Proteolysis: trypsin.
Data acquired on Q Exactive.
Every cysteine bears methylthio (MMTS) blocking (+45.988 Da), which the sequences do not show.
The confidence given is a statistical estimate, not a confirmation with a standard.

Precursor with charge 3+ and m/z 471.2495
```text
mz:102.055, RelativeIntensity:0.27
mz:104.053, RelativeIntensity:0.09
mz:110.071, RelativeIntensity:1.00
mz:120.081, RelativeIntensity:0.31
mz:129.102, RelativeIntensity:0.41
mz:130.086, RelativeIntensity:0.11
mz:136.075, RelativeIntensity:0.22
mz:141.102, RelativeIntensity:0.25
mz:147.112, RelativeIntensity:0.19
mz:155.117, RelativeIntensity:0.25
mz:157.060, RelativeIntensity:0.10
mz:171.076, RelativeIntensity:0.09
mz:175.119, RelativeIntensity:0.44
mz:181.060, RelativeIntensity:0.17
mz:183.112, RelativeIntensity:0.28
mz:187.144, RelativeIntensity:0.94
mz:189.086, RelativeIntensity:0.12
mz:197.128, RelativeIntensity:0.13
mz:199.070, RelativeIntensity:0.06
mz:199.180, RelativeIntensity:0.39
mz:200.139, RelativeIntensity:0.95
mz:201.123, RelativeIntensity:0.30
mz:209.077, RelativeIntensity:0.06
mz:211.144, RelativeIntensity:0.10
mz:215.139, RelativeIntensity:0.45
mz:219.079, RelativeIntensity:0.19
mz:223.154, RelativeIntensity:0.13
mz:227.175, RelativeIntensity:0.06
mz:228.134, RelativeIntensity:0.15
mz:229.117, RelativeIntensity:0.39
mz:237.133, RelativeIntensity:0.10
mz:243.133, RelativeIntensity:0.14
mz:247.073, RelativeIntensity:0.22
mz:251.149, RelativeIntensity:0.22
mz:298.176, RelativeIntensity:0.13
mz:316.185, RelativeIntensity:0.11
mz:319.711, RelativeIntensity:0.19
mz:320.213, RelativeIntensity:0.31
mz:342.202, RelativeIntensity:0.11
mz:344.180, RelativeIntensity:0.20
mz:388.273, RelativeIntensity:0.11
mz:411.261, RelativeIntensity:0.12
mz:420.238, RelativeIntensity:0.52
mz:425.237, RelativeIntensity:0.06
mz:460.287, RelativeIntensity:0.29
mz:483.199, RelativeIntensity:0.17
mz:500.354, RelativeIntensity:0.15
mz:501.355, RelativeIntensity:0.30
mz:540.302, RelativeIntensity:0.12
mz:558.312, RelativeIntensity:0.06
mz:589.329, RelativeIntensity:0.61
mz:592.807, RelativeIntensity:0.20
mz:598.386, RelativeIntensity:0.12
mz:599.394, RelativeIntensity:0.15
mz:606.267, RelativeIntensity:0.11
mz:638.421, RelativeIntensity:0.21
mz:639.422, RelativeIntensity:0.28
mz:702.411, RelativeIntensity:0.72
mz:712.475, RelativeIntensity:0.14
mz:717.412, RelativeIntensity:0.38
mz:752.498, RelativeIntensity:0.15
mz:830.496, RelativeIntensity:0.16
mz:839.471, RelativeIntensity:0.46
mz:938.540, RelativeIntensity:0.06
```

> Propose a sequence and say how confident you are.
NIDMVHLESVVR
ID confidence: 99%

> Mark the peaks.
mz,ion
102.055,imm(E)
104.053,imm(M)
110.071,imm(H)
175.119,y1
200.139,a2
228.134,b2
420.238,y7++
460.287,y4
483.199,int(DMVH)
589.329,y5
592.807,y10++
702.411,y6
839.471,y7
938.540,y8

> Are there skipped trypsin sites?
Missed cleavages: none.

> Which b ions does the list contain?
b2.

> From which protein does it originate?
Protein CBP3, mitochondrial (CBP3, P21560), residues 253 to 264.

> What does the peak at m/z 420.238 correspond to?
That peak, m/z 420.238, is y7++: the last 7 residues (HLESVVR), charge 2+.